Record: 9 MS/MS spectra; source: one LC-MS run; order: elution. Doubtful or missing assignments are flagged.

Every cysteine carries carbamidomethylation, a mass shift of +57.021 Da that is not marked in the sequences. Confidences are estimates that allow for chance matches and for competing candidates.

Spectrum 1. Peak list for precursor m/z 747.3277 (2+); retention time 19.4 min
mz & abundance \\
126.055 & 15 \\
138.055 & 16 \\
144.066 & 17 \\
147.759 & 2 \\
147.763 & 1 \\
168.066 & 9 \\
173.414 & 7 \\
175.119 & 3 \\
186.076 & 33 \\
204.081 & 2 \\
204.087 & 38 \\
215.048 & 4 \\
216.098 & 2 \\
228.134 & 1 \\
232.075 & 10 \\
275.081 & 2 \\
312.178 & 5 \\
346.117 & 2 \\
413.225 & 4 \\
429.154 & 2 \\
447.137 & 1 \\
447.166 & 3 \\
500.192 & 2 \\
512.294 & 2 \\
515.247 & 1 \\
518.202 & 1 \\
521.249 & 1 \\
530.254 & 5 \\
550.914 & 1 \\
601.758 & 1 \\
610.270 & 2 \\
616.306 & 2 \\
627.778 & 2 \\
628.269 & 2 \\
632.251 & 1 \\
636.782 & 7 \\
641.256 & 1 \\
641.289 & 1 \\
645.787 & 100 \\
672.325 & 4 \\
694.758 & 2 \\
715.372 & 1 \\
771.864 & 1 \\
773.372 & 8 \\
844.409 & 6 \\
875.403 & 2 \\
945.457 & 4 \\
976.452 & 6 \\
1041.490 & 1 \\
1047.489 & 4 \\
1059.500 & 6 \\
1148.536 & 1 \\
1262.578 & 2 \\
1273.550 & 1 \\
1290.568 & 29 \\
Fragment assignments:
  175.12 y1 +R
  312.18 y2 +H
  413.23 y3 +T
  512.29 y4 +V
  672.33 y5 +C
  773.37 y6 +T
  844.41 y7 +A
  945.46 y8 +T
  1059.50 y9 +N
  530.25 y9^2
  610.27 y10^2 +C
  232.08 b2 +AC
  346.12 b3 +N
  447.17 b4 +T
  518.20 b5 +A
  1041.49 y9-H2O
  521.25 y9-H2O^2
  601.76 y10-NH3^2
  429.15 b4-H2O
  500.19 b5-H2O
  204.08 a2
  138.06 oxonium HexNAc fragment
  144.07 oxonium HexNAc fragment
  168.07 oxonium HexNAc-2H2O
  186.08 oxonium HexNAc-H2O
  204.09 oxonium HexNAc
  645.79 Y0^2
  1290.57 Y0
  216.10 internal-NT
  275.08 internal-CN
Peptide candidates:
* ACNTATCVTHR with O-linked sugar of composition HexNAc1 (+203.079 Da) (unlocalised) (confidence 90%)

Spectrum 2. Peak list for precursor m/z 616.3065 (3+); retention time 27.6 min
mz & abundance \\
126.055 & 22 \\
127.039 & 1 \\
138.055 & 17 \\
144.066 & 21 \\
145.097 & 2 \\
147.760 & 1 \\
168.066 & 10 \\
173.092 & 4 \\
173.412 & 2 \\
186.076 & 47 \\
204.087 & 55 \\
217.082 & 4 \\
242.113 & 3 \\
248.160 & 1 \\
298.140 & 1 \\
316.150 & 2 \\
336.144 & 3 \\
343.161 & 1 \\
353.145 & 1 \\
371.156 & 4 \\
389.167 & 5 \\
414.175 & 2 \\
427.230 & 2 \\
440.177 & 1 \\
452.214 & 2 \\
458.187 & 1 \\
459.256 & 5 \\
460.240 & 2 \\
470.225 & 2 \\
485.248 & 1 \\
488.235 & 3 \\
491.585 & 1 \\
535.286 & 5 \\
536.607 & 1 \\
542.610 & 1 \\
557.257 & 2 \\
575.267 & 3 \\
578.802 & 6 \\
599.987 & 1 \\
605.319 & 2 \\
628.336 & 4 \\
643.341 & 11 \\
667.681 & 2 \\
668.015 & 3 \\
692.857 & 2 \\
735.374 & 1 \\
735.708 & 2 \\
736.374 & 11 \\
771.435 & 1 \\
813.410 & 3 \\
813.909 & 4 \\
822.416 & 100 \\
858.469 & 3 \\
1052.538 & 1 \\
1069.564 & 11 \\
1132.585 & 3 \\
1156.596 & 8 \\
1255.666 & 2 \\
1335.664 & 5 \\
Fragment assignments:
  248.16 y2 +TK
  459.26 y4 +PN
  643.34 y6 +PS
  771.44 y7 +K
  858.47 y8 +S
  1069.56 y10 +PN
  535.29 y10^2
  1156.60 y11 +S
  578.80 y11^2
  1255.67 y12 +V
  628.34 y12^2
  692.86 y13^2 +E
  736.37 y14^2 +S
  173.09 b2 +AT
  389.17 b4 +SE
  488.24 b5 +V
  575.27 b6 +S
  1052.54 y10-NH3
  242.11 b3-H2O
  371.16 b4-H2O
  470.23 b5-H2O
  557.26 b6-H2O
  145.10 a2
  460.24 a5
  138.06 oxonium HexNAc fragment
  144.07 oxonium HexNAc fragment
  168.07 oxonium HexNAc-2H2O
  186.08 oxonium HexNAc-H2O
  204.09 oxonium HexNAc
  822.42 Y0^2
  217.08 internal-SE
  298.14 internal-SEV-H2O
  316.15 internal-SEV
  427.23 internal-PNSK
Peptide candidates:
* ATSEVSPNSKPSPNTK + O-linked sugar of composition HexNAc1 (+203.079 Da) (site open) (confidence 90%)

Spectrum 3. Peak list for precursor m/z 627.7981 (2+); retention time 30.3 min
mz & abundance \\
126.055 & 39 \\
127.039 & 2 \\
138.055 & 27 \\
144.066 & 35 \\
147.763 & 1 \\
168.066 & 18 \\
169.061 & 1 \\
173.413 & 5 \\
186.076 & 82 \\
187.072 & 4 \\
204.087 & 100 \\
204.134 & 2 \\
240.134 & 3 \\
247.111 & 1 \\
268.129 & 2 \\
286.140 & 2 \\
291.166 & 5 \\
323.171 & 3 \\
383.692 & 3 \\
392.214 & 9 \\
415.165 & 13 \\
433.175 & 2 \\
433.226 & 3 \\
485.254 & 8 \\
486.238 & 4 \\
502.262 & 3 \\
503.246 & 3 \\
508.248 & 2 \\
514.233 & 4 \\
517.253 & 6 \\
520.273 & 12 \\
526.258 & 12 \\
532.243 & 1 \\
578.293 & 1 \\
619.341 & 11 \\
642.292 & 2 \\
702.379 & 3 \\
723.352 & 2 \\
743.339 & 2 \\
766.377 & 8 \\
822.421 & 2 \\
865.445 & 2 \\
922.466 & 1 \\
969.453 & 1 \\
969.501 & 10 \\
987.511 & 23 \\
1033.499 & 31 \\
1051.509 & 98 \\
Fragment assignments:
  204.13 y2 +GK
  291.17 y3 +S
  392.21 y4 +T
  520.27 y5 +Q
  619.34 y6 +V
  766.38 y7 +M[Oxidation]
  383.69 y7^2
  865.45 y8 +V
  433.23 y8^2
  922.47 y9 +G
  187.07 b2 +EG
  286.14 b3 +V
  433.18 b4 +M[Oxidation]
  532.24 b5 +V
  502.26 y5-H2O
  503.25 y5-NH3
  702.38 y7-CH4SO
  169.06 b2-H2O
  268.13 b3-H2O
  415.17 b4-H2O
  514.23 b5-H2O
  642.29 b6-H2O
  743.34 b7-H2O
  138.06 oxonium HexNAc fragment
  144.07 oxonium HexNAc fragment
  168.07 oxonium HexNAc-2H2O
  186.08 oxonium HexNAc-H2O
  204.09 oxonium HexNAc
  526.26 Y0^2
  1051.51 Y0
  247.11 internal-VM[Oxidation]
Peptide candidates:
* EGVM[Oxidation]VQTSGK plus O-linked sugar of composition HexNAc1 (+203.079 Da), site not determined (confidence 90%)

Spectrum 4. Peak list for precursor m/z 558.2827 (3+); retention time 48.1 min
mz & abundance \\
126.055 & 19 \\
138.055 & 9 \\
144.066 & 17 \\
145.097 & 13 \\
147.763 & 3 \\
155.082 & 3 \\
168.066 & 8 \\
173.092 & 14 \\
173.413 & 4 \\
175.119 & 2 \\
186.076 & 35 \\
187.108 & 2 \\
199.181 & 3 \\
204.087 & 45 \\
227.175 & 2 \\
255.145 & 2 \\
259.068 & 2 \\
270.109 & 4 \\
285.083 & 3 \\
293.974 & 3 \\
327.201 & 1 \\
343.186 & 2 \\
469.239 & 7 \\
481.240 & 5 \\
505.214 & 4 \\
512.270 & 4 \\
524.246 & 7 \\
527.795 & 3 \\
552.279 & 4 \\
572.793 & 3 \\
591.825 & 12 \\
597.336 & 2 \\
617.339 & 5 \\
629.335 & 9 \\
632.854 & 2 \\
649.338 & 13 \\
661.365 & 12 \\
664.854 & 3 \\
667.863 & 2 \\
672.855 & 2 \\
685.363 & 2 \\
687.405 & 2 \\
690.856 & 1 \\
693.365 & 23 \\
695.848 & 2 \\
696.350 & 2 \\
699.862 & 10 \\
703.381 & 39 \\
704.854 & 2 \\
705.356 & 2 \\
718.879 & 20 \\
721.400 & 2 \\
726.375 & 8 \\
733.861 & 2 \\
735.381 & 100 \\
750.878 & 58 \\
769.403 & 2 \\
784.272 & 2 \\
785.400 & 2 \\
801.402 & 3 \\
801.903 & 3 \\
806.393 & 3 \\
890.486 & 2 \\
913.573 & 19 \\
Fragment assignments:
  175.12 y1 +R
  785.40 y7
  527.80 y9^2 +LR
  591.83 y11^2 +GA
  649.34 y12^2 +D
  699.86 y13^2 +T
  173.09 b2 +AT
  685.36 b7
  343.19 b7^2
  255.15 y2-NH3
  721.40 y7-CH4SO
  617.34 y12-CH4SO^2
  667.86 y13-CH4SO^2
  690.86 y13-H2O^2
  155.08 b2-H2O
  270.11 b3-H2O
  145.10 a2
  138.06 oxonium HexNAc fragment
  144.07 oxonium HexNAc fragment
  168.07 oxonium HexNAc-2H2O
  186.08 oxonium HexNAc-H2O
  204.09 oxonium HexNAc
  735.38 Y0^2
Peptide candidates:
* ATDGALRPM[Oxidation]PTAPR with O-linked sugar of composition HexNAc1 (+203.079 Da) (unlocalised) (confidence 90%)

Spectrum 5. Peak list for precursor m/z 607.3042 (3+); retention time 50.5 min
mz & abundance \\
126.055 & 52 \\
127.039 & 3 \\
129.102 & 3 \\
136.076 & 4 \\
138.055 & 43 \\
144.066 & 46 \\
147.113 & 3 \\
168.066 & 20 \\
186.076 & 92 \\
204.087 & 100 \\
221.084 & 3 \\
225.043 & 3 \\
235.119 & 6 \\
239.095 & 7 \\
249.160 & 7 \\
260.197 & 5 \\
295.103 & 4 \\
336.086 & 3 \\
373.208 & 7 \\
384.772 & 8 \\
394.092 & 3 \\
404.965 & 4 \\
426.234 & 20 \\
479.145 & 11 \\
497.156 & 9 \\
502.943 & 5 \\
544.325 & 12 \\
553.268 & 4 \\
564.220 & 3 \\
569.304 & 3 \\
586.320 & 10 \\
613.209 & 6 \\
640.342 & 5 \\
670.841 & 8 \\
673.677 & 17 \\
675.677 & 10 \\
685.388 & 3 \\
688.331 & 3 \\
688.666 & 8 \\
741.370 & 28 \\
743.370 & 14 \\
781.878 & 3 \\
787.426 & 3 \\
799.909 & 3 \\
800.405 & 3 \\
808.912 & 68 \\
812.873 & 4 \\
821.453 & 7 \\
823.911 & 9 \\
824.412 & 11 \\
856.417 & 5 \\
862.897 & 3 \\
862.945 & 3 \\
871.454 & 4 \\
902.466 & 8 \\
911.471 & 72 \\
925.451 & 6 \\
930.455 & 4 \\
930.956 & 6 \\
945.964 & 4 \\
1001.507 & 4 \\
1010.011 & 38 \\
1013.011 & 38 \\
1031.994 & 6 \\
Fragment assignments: no ion series assigned
Peptide candidates: no reliable match

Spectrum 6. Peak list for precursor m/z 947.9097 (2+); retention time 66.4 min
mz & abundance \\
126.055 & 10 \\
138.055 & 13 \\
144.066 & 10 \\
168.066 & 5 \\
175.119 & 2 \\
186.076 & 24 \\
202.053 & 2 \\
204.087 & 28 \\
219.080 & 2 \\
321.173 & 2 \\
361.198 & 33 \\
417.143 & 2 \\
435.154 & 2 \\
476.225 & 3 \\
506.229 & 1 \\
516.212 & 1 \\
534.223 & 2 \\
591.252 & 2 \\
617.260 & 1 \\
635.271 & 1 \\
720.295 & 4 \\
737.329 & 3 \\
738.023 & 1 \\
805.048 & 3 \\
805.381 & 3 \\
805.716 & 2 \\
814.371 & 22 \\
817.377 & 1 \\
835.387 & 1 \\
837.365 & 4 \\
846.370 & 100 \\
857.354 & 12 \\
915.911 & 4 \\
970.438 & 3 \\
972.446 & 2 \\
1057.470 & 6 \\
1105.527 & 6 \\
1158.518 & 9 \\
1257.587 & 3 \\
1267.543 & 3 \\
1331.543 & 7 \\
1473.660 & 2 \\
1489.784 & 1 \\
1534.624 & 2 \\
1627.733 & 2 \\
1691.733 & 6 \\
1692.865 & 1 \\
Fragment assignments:
  175.12 y1 +R
  361.20 y2 +W
  476.23 y3 +D
  591.25 y4 +D
  720.30 y5 +E
  857.35 y6 +H
  970.44 y7 +L
  1057.47 y8 +S
  1158.52 y9 +T
  1257.59 y10 +V
  1473.66 y12 +SE
  737.33 y12^2
  219.08 b2 +AM[Oxidation]
  435.15 b4 +SE
  534.22 b5 +V
  635.27 b6 +T
  835.39 b8 +SL
  972.45 b9 +H
  1331.54 b12 +EDD
  417.14 b4-H2O
  516.21 b5-H2O
  617.26 b6-H2O
  817.38 b8-H2O
  1267.54 b12-CH4SO
  506.23 a5
  138.06 oxonium HexNAc fragment
  144.07 oxonium HexNAc fragment
  168.07 oxonium HexNAc-2H2O
  186.08 oxonium HexNAc-H2O
  204.09 oxonium HexNAc
  846.37 Y0^2
  1691.73 Y0
  915.91 p-CH4SO^2
Peptide candidates:
* AM[Oxidation]SEVTSLHEDDWR, carrying O-linked sugar of composition HexNAc1 (+203.079 Da) at an undetermined site (confidence 90%)

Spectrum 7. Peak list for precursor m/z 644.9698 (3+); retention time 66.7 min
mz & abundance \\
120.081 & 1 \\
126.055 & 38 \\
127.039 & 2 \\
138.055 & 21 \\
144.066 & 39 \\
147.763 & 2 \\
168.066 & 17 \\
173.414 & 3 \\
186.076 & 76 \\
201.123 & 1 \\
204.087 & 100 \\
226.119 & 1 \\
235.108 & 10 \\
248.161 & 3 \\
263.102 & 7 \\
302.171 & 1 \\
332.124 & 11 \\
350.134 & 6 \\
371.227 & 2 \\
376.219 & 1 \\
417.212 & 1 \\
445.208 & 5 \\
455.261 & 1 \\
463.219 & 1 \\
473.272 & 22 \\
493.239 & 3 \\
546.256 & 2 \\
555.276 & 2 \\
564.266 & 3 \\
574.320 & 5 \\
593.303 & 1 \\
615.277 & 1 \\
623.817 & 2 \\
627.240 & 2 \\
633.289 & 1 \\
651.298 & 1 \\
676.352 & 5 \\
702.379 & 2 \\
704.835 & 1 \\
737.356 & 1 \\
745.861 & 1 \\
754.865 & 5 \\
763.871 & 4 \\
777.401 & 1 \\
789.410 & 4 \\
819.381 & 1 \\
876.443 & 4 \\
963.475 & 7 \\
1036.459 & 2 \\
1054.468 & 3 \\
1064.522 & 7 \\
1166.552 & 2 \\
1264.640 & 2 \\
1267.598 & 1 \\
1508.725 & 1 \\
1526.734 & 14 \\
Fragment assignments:
  248.16 y2 +TK
  376.22 y4 +GA
  473.27 y5 +P
  574.32 y6 +T
  702.38 y7 +Q
  789.41 y8 +S
  876.44 y9 +S
  963.48 y10 +S
  1064.52 y11 +T
  1264.64 y13 +SL
  263.10 b2 +DF
  350.13 b3 +S
  463.22 b4 +L
  564.27 b5 +T
  651.30 b6 +S
  1054.47 b10
  302.17 y3-NH3
  455.26 y5-H2O
  623.82 y13-H2O^2
  332.12 b3-H2O
  445.21 b4-H2O
  546.26 b5-H2O
  633.29 b6-H2O
  1036.46 b10-H2O
  235.11 a2
  138.06 oxonium HexNAc fragment
  144.07 oxonium HexNAc fragment
  168.07 oxonium HexNAc-2H2O
  186.08 oxonium HexNAc-H2O
  204.09 oxonium HexNAc
  763.87 Y0^2
  1526.73 Y0
  201.12 internal-SL
  226.12 internal-PGA
  120.08 immonium F
Peptide candidates:
* DFSLTSSSQTPGATK with O-linked sugar of composition HexNAc2 (+406.159 Da) (unlocalised) (confidence 90%)

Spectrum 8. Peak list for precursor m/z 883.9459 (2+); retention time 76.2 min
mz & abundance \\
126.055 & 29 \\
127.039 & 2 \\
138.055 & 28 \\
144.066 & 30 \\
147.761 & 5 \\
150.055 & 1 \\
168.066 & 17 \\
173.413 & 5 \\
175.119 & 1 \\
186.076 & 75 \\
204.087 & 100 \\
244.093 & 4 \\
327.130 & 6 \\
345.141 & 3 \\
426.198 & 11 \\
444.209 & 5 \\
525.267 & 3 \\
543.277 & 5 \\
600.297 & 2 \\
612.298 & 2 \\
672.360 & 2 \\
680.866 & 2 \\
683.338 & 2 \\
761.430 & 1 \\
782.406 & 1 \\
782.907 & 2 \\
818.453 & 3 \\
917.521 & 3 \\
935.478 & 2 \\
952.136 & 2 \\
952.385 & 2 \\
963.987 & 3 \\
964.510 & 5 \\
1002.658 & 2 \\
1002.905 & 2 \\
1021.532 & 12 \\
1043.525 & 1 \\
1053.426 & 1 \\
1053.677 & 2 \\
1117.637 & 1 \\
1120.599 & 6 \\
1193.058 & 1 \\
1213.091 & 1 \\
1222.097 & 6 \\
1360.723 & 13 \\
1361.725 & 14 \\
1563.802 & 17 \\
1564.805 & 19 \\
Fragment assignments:
  175.12 y1 +R
  761.43 y7
  818.45 y8 +G
  917.52 y9 +V
  1117.64 y11 +TV
  244.09 b2 +DQ
  345.14 b3 +T
  444.21 b4 +V
  543.28 b5 +V
  600.30 b6 +G
  327.13 b3-H2O
  426.20 b4-H2O
  525.27 b5-H2O
  935.48 b10-NH3
  138.06 oxonium HexNAc fragment
  144.07 oxonium HexNAc fragment
  168.07 oxonium HexNAc-2H2O
  186.08 oxonium HexNAc-H2O
  204.09 oxonium HexNAc
  680.87 Y0^2
  782.41 Y1^2
  1360.72 Y0
  1563.80 Y1
  1361.73 Y0 13C
  1564.81 Y1 13C
Peptide candidates:
* DQT[Glycan:O-HexNAc2]VVGPALAAYR (confidence 90%)
Bonds covered: 6 of 12

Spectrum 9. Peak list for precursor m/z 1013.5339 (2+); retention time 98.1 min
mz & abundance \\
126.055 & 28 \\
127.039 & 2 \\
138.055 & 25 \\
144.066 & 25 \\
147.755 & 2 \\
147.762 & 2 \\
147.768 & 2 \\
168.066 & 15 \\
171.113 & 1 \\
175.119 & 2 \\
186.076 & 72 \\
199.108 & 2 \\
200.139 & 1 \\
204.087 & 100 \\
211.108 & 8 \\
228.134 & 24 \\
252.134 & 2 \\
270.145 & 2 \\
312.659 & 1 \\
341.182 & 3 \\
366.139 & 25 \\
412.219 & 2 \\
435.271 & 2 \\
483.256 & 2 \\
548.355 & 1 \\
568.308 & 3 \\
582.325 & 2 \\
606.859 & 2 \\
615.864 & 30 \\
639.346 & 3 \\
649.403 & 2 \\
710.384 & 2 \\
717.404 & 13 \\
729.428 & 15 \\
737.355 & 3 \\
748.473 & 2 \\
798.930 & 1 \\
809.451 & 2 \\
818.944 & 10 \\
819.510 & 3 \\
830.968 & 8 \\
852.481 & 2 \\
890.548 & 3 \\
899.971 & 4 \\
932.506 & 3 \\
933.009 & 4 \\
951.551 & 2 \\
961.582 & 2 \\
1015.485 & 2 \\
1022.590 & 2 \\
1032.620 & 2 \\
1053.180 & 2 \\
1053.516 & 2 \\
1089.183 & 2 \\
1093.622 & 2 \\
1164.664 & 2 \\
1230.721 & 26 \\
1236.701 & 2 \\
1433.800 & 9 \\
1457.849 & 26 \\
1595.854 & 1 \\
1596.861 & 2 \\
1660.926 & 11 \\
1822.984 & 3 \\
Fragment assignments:
  175.12 y1 +R
  435.27 y3 +FL
  548.36 y4 +L
  649.40 y5 +T
  748.47 y6 +V
  819.51 y7 +A
  890.55 y8 +A
  961.58 y9 +A
  1032.62 y10 +A
  1230.72 y12 +PT
  615.86 y12^2
  228.13 b2 +VQ
  568.31 b6
  639.35 b7 +A
  710.38 b8 +A
  809.45 b9 +V
  606.86 y12-H2O^2
  211.11 b2-NH3
  200.14 a2
  138.06 oxonium HexNAc fragment
  144.07 oxonium HexNAc fragment
  168.07 oxonium HexNAc-2H2O
  186.08 oxonium HexNAc-H2O
  204.09 oxonium HexNAc
  366.14 oxonium HexHexNAc
  729.43 Y0^2
  830.97 Y1^2
  1457.85 Y0
  1660.93 Y1
  171.11 internal-AV
  199.11 internal-PT
  252.13 internal-PTA-H2O
  270.15 internal-PTA
  341.18 internal-PTAA
  412.22 internal-PTAAA
  483.26 internal-PTAAAA
Peptide candidates:
* VQPTAAAAVTLFLR plus O-linked sugar of composition HexNAc2Hex1 (+568.212 Da), site not determined (confidence 90%)

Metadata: This sample is of Homo sapiens origin. The study probes the ovarian cancer O-glycoproteome for Tn-carrying glycopeptides that bind the dendritic cell lectin MGL, using lectin weak affinity chromatography with MGL or VVA on glycoengineered ovarian cancer cells (COSMC knockout SimpleCells) and tumor tissues. These runs are VVA-enriched glycopeptides from total cell lysate or secretome of two ovarian cancer cell lines. Experimental condition: strain: OVCAR-3; material: secretome (conditioned culture medium); genotype: COSMC knockout (SimpleCell); medium: RPMI 1640 with 10% fetal calf serum; health: ovarian cancer; extract: VVA lectin weak affinity chromatography Tn-glycopeptide enrichment. Enzyme used for proteolysis: trypsin. MS instrument: Orbitrap Fusion | fragmentation: HCD.